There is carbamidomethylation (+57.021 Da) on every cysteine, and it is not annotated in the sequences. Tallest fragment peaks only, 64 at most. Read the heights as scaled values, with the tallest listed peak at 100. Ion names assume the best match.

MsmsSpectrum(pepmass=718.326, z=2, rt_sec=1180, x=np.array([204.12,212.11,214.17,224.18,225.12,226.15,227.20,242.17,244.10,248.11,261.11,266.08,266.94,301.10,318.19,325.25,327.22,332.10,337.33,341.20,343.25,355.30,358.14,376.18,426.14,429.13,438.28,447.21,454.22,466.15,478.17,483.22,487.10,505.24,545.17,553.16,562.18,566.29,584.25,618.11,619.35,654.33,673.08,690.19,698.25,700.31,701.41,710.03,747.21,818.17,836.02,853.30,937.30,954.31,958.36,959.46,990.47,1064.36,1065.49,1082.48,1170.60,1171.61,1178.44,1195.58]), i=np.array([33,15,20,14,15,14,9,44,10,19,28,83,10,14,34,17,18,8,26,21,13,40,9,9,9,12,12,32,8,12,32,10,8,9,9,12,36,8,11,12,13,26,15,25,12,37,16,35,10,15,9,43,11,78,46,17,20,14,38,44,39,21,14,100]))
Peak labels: [(266.08, "b3"), (958.36, "y8"), (1170.60, "y10"), (478.17, "b5"), (261.11, "y2"), (654.33, "y11++"), (1171.61, "y10 iso1"), (248.11, "b3-H2O"), (959.46, "y8 iso1"), (818.17, "b8"), (244.10, "y2-NH3"), (505.24, "y4"), (358.14, "y3-H2O or y6-H2O++"), (376.18, "y3")]
Suggested sequence: AGHPDPQDIEDNK
Certainty: high
Matched intensity: 25% | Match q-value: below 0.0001 | From protein: Uncharacterized protein YbyB (ybyB, O31441) | Residues: 56-68 | Species: Bacillus subtilis | Neutral mass: 1434.637 Da

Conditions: The sample was sourced from Bacillus subtilis subsp. subtilis NCIB 3610 = ATCC 6051 = DSM 10. Sample details: strain: NCIB 3610; material: pellicle biofilm cells; time: 32 h. The peptides result from digestion with trypsin. The peptide ions were fragmented by HCD. Expect fragment mass errors of up to 0.5 m/z.